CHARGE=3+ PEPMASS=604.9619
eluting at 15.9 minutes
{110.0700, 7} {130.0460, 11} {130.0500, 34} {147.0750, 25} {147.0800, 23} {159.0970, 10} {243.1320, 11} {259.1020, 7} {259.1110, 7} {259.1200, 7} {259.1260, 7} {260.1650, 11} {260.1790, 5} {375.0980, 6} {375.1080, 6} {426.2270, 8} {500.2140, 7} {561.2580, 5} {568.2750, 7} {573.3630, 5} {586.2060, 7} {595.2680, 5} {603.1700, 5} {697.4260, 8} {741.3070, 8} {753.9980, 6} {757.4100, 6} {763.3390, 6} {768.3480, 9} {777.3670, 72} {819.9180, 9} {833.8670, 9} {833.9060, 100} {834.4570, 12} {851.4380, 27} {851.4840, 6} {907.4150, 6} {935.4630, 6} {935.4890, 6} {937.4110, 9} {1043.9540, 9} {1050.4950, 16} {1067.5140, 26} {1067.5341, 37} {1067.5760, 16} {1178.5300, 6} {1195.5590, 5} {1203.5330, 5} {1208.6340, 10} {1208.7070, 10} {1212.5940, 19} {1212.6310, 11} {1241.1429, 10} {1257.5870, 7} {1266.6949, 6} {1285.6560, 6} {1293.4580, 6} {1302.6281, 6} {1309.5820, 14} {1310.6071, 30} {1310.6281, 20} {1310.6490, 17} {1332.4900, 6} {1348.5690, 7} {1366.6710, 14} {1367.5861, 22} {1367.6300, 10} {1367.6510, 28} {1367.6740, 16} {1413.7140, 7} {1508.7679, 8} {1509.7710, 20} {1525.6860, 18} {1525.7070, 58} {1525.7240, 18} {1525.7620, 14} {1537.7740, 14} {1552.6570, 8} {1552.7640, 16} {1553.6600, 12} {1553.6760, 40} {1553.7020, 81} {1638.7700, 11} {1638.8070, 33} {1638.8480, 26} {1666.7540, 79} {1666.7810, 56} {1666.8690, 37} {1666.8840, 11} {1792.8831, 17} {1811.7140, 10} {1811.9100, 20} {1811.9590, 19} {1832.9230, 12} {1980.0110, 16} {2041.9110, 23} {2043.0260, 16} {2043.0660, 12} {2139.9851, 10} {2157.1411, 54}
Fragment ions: 130.05 -> y1-NH3, 147.08 -> y1, 243.13 -> y2-NH3, 260.17 -> y2, 426.23 -> b6++, 573.36 -> b4, 768.35 -> b12-H2O++, 777.37 -> b12++, 833.91 -> b13++, 834.46 -> b6-NH3, 851.44 -> b6, 935.46 -> b7-NH3, 1050.50 -> b8-NH3, 1067.53 -> b8, 1178.53 -> b9-NH3, 1195.56 -> b9, 1310.61 -> b10, 1367.63 -> b11, 1525.71 -> a12, 1552.76 -> y12, 1553.70 -> b12, 1638.81 -> a13, 1666.78 -> b13
Match: IFRRYDTDQDGWIQ
Estimated confidence: 0.99
Theoretical neutral mass: 1811.8591 Da; Precursor mass error: +2.6 ppm; Matched intensity: 39%; Source protein: Programmed cell death protein 6 (PDCD6, O75340); Position in protein: 164-177; Organism: Homo sapiens; Order taken from the database: I1-F2, Y5-D6, T7-D8

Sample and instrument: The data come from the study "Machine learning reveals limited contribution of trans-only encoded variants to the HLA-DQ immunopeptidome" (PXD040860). Organism of origin: Homo sapiens. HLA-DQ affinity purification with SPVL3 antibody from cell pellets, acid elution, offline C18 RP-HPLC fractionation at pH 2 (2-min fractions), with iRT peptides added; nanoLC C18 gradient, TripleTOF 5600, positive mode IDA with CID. Recorded for this sample: run type: fraction series; strain: IHW09093; material: HLA-homozygous B lymphoblastoid cells; medium: RPMI with 15% fetal bovine serum and sodium pyruvate; extract: HLA-DQ-bound peptides (SPVL3 antibody affinity eluate); fraction: RP-HPLC fraction 21. The experiment did not involve protease digestion of the sample. MS used: TripleTOF 5600.